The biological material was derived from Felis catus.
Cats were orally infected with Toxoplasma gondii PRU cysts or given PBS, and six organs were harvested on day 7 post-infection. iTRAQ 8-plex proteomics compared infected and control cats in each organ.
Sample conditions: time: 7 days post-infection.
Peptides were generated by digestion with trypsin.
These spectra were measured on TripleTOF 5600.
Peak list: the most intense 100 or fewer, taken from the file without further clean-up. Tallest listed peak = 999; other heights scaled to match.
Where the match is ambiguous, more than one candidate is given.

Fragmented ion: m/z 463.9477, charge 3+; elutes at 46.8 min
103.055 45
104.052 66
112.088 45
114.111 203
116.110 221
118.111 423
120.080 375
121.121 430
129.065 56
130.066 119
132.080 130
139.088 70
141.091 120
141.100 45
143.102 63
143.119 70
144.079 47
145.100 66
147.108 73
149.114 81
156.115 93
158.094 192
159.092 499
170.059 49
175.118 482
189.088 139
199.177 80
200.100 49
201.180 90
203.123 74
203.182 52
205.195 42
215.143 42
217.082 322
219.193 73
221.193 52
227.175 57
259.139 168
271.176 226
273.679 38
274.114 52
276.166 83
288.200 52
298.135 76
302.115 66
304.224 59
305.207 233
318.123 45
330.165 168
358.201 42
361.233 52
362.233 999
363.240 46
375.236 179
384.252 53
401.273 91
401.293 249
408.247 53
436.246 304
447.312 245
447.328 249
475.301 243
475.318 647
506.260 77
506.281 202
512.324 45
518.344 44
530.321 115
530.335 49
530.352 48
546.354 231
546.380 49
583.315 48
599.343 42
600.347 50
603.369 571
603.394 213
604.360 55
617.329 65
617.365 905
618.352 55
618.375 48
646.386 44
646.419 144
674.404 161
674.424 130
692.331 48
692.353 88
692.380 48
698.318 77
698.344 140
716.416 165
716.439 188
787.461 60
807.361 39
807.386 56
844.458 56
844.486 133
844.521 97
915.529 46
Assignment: [iTRAQ8plex]-GLAGAVSELLR
Reliability: very high, 99%
Next best: none found
Theoretical neutral mass: 1388.8294 Da; Share of listed intensity explained: 53%; Bonds covered: 10 of 10; Source protein: Talin 1 (TLN1, A0ABI7X3Y4); Position in protein: 614-624; Residues the ladder does not order: none
Marked peaks: 175.118 -> y1 +R, 288.200 -> y2 +L, 401.293 -> y3 +L, 530.335 -> y4 +E, 617.365 -> y5 +S, 716.439 -> y6 +V, 787.461 -> y7 +A, 844.486 -> y8 +G, 915.529 -> y9 +A, 362.233 -> b1 +[iTRAQ8plex]-G, 475.318 -> b2 +L, 546.354 -> b3 +A, 603.369 -> b4 +G, 674.424 -> b5 +A, 158.094 -> y1-NH3, 271.176 -> y2-NH3, 512.324 -> y4-H2O, 599.343 -> y5-H2O, 447.328 -> a2, 646.419 -> a5, 129.065 -> AG internal, 189.088 -> SE-CO internal, 217.082 -> SE internal, 227.175 -> LL internal, 330.165 -> SEL internal, 112.088 -> imm. R-NH3, 114.111 -> reporter ion, 116.110 -> reporter ion, 118.111 -> reporter ion, 121.121 -> reporter ion, 363.240 -> b1 isotope